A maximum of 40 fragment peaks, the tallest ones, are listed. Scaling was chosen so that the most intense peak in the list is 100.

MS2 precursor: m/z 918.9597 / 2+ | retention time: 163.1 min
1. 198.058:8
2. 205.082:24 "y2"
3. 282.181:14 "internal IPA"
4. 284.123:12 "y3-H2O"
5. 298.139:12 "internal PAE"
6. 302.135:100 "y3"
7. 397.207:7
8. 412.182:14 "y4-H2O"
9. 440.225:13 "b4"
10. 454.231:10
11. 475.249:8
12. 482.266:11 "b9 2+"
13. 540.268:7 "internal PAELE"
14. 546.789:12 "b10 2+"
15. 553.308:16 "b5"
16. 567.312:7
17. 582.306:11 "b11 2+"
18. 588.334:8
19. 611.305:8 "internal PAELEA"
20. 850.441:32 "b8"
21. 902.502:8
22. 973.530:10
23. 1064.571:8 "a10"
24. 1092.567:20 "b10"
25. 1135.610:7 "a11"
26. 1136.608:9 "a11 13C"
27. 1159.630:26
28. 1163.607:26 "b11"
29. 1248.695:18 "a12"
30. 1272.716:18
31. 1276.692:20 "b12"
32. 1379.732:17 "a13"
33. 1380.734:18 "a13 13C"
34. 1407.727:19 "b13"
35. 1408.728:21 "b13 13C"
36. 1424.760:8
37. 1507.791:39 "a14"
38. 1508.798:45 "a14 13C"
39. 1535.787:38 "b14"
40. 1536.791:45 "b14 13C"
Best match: GRPEIPAELEALMQPGE
Probability correct: 0.99
Chemical formula: C79H129N21O27S | Calculated monoisotopic mass: 1835.9087 Da | Precursor error: -2.1 ppm | Matched intensity: 84% | Bonds covered: 10 of 16 | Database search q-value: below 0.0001 | Protein: Thioesterase domain-containing protein (CT2140, Q8KAL6) | Location: 121-137 | Neutral mass: 1835.905 Da | Residues whose order the peaks leave open: G1-E4, P6-E8, G16-E17

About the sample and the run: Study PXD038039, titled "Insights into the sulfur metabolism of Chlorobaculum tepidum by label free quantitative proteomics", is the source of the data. Origin (species): Chlorobaculum tepidum TLS. Conditions of this sample: material: whole cell lysate; time: 40 hours post incubation. Enzymatic digestion was performed using trypsin. Fragmentation was carried out by HCD.